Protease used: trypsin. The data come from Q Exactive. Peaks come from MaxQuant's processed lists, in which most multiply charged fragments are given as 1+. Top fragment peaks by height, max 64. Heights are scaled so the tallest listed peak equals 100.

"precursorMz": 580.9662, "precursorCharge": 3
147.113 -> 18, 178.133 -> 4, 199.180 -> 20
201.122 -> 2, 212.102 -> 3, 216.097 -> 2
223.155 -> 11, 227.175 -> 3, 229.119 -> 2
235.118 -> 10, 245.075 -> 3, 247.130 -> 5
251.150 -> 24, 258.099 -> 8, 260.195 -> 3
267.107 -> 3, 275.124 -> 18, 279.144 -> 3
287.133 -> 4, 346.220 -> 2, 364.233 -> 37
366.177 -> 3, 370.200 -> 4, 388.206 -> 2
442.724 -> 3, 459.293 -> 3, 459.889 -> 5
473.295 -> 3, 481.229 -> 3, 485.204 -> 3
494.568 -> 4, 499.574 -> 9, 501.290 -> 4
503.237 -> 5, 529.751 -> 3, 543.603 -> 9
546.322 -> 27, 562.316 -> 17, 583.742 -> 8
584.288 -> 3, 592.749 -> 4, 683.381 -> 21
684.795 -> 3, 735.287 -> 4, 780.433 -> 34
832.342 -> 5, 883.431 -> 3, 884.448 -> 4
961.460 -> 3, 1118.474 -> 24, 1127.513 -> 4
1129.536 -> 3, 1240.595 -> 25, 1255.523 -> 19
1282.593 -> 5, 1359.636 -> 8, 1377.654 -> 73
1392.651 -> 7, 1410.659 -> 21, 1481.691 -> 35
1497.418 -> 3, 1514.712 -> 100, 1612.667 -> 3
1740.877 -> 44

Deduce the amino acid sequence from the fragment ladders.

The neutral mass of the precursor (m/z 580.9662, 3+) is 1739.877 Da.

y ladder, read from the C-terminal end, beginning with water plus a proton (19.018):
y1 147.113: +128.095 = K
y2 260.195: +113.082 = L/I
y4 459.293: +199.098 = a gap, perhaps A + Q
y5 546.322: +87.029 = S
y6 683.381: +137.059 = H
y7 780.433: +97.052 = P
y? 1127.513: +347.080 = an unread stretch
y? 1240.595: +113.082 = L/I
y? 1377.654: +137.059 = H
y? 1514.712: +137.058 = H
Final y -> MH+: 226.17 = maybe L/I + L/I

The b series is read from the N-terminus and starts from a proton (1.007):
b2 227.175: +226.168 = maybe L/I + L/I
b3 364.233: +137.058 = H
b4 501.290: +137.057 = H
b? 961.460: +460.170 = an unread stretch
b? 1282.593: +321.133 = an unread stretch
b? 1410.659: +128.066 = Q
b? 1481.691: +71.032 = A
Taking water and the last b ion from MH+ leaves 241.18 = a gap, perhaps K + L/I

Together the steps give [gap 226.168]HHL[gap 347.080]PHSQALK, with each open stretch written as its mass. I and L are not distinguished.

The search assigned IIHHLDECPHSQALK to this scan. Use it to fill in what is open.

II accounts for the 226.168 gap (calc. 226.168).
DEC accounts for the 347.080 gap (calc. 347.079).
The whole peptide comes to 1739.878 Da, against 1739.877 measured.

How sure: 0.99
Labelled peaks:
mz,ion
147.113,y1
199.180,a2
201.122,internal LD-28
216.097,internal SQ
227.175,b2
229.119,internal LD
235.118,internal PH
245.075,internal DE
247.130,internal HH-28
251.150,b4^2
260.195,y2
275.124,internal HH
287.133,internal SQA
346.220,b3-18
364.233,b3
366.177,internal HLD
388.206,internal IHH
459.293,y4
459.889,y12^3
473.295,a4
481.229,b8^2
501.290,b4
503.237,internal HHLD
529.751,b9^2
546.322,y5
683.381,y6
780.433,y7
961.460,b8
1127.513,y10
1240.595,y11
1282.593,b11
1359.636,y12-18
1377.654,y12
1392.651,b12-18
1410.659,b12
1481.691,b13
1514.712,y13
1740.877,parent